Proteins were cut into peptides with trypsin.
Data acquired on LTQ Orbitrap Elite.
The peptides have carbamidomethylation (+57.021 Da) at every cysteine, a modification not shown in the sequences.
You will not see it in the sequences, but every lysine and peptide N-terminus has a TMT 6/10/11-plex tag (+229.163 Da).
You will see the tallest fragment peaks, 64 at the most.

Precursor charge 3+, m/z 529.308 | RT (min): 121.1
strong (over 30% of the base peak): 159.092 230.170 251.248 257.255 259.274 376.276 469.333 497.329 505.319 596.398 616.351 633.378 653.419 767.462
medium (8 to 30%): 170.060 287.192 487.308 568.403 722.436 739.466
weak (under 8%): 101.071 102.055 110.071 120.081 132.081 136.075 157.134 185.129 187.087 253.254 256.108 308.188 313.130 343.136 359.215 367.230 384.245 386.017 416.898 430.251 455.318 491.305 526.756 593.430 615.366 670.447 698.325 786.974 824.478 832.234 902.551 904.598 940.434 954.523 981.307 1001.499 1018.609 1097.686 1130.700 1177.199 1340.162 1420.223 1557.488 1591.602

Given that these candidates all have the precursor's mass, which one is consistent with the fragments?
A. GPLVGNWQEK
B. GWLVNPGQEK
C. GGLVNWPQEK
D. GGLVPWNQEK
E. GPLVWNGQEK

Answer: A (GPLVGNWQEK). Matching b and y ions: 9 for A, 4 for B, 4 for C, 5 for D and 7 for E.

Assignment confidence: 0.99
Peak assignments:
376.276: y1
505.319: y2
633.378: y3
287.192: b1
384.245: b2
497.329: b3
596.398: b4
653.419: b5
767.462: b6
487.308: y2-H2O
615.366: y3-H2O
616.351: y3-NH3
308.188: y3-H2O²⁺
469.333: a3
568.403: a4
739.466: a6
101.071: imm. Q
102.055: imm. E
159.092: imm. W
230.170: cleaved tag